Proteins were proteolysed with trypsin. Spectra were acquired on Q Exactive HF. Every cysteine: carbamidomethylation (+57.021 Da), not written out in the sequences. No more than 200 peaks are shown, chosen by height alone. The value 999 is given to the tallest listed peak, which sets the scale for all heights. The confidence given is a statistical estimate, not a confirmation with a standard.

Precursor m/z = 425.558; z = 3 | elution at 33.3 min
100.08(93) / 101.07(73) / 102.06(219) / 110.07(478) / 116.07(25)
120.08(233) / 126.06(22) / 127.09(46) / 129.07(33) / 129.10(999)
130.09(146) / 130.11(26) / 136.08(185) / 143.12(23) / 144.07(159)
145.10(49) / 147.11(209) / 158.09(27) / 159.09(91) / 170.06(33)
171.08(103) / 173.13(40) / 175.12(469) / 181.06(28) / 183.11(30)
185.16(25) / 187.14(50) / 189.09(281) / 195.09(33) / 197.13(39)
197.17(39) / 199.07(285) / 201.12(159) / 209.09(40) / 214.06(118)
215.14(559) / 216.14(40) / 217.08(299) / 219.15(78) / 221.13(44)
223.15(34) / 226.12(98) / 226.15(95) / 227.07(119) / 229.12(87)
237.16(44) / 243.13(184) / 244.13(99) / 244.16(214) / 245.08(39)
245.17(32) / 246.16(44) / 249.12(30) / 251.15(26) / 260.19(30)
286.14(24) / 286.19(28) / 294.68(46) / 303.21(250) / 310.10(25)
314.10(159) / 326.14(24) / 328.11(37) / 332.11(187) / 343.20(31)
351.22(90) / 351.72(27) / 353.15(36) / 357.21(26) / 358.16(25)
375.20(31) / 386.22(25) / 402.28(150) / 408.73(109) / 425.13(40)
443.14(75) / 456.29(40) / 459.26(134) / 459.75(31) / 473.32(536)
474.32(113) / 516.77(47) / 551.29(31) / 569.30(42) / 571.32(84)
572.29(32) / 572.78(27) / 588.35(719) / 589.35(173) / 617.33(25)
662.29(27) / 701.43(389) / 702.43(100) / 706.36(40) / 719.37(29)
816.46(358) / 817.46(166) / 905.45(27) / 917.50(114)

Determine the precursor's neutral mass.
Neutral mass = 3 × (m/z − 1.00728) = 1273.652 Da.

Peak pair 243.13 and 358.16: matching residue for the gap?
The step is 115.03; aspartate (D) has residue mass 115.03 and matches it.

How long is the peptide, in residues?
Residues: 11.

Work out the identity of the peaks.
175.12 = y1 +R | 303.21 = y2 +K | 402.28 = y3 +V | 473.32 = y4 +A | 237.16 = y4^2+ | 588.35 = y5 +D | 294.68 = y5^2+ | 701.43 = y6 +L | 351.22 = y6^2+ | 816.46 = y7 +D | 408.73 = y7^2+ | 917.50 = y8 +T | 459.26 = y8^2+ | 516.77 = y9^2+ +D | 243.13 = b2 +LE | 358.16 = b3 +D | 158.09 = y1-NH3 | 286.19 = y2-NH3 | 456.29 = y4-NH3 | 571.32 = y5-NH3 | 572.29 = y10-H2O^2+ | 572.78 = y10-NH3^2+ | 215.14 = a2 | 189.09 = int(DT-CO) | 199.07 = int(DT-H2O) | 201.12 = int(DL-CO) | 217.08 = int(DT) | 227.07 = int(ED-H2O) | 229.12 = int(DL) | 245.08 = int(ED) | 286.14 = int(DAV) | 314.10 = int(DTD-H2O) | 332.11 = int(DTD) | 102.06 = Imm-E | 216.14 = a2 M+1 | 351.72 = y6^2+ M+1 | 474.32 = y4 M+1 | 589.35 = y5 M+1 | 702.43 = y6 M+1 | 817.46 = y7 M+1

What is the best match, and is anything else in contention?
LEDTDLDAVKR
Confidence: very strong, 99%
Not ruled out: n/a

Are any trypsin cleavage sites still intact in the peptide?
Missed cleavages: 1; C-terminal to K10.

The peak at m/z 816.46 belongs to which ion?
Peak at m/z 816.46, assigned y7: the last 7 residues (DLDAVKR), charge 1+.

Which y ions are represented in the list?
y1, y2, y3, y4, y5, y6, y7, y8 and y9.